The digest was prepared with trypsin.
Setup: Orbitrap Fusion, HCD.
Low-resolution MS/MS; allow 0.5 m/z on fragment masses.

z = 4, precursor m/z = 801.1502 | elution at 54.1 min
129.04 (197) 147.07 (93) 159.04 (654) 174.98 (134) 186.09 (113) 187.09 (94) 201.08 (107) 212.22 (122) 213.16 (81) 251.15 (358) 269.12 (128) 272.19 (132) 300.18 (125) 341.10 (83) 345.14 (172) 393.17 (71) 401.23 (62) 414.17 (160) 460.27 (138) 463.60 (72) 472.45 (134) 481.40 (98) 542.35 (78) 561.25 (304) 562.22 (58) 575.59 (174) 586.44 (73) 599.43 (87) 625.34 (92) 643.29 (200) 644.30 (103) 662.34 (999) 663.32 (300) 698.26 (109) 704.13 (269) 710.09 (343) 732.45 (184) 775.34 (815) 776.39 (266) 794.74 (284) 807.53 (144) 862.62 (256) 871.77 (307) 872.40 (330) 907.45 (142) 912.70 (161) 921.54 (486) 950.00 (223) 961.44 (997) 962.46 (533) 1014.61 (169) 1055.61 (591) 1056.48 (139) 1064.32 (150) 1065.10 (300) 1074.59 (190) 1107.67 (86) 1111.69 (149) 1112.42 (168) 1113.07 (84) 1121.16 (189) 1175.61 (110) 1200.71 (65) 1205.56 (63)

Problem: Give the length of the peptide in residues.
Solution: A total of 28 residues.

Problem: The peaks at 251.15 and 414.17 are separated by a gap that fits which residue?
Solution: The peaks are 163.02 apart, matching tyrosine (Y) with residue mass 163.06.

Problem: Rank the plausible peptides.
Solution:
1. LHYQTPNKSEQEGTEVGQTLWLTTDVAR, near certain

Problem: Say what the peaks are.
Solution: 159.04 [Imm-W] | 174.98 [y1] | 251.15 [b2] | 345.14 [y3] | 414.17 [b3] | 460.27 [y4] | 481.40 [y8++] | 542.35 [b4] | 561.25 [y5] | 562.22 [y5 13C] | 625.34 [b5-H2O] | 643.29 [b5] | 662.34 [y6] | 663.32 [y6 13C] | 710.09 [b19+++] | 775.34 [y7] | 776.39 [y7 13C] | 807.53 [b14++] | 872.40 [b15++] | 921.54 [b16++] | 950.00 [b17++] | 961.44 [y8] | 962.46 [y8 13C] | 1055.61 [b19-H2O++] | 1074.59 [y9] | 1121.16 [b20++] | 1175.61 [y10]

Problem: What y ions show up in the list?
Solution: y1, y3, y4, y5, y6, y7, y8, y9 and y10.